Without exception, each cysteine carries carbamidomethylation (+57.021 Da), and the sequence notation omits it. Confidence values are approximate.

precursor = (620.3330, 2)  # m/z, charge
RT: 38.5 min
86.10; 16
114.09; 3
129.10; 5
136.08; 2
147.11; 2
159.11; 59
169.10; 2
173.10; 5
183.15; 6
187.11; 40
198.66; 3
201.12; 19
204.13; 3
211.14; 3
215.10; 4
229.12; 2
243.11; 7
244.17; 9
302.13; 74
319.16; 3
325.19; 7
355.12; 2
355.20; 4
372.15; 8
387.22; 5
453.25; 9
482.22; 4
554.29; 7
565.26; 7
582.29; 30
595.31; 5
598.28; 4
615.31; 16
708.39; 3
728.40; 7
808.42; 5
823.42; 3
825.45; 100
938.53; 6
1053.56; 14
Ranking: {"SVDIPINQEPK": "very high, 99%"}
Modifications: none
Elemental formula: C54H90N14O19
Theoretical neutral mass: 1238.6507 Da
Mass error: +0.6 ppm
Bonds covered: 7 of 10
Species: Schistosoma mansoni
Measured neutral mass: 1238.651 Da
Residues the ladder does not order: S1-V2, N7-E9
Ions assigned: 147.11 -> y1; 244.17 -> y2; 615.31 -> y5; 728.40 -> y6; 825.45 -> y7; 938.53 -> y8; 1053.56 -> y9; 187.11 -> b2; 302.13 -> b3; 129.10 -> y1-H2O; 355.20 -> y3-H2O; 598.28 -> y5-NH3; 808.42 -> y7-NH3; 169.10 -> b2-H2O; 159.11 -> a2; 183.15 -> internal-IP-CO; 201.12 -> internal-DI-CO; 211.14 -> internal-IP; 215.10 -> internal-VD; 229.12 -> internal-DI; 243.11 -> internal-NQ; 325.19 -> internal-PIN; 372.15 -> internal-NQE; 453.25 -> internal-PINQ; 582.29 -> internal-PINQE; 86.10 -> imm(L/I)

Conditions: Sample source (organism): Schistosoma mansoni. Recorded for this sample: material: esophageal fragment; time: adult, 45 days after mouse infection. Protein digestion was performed with trypsin.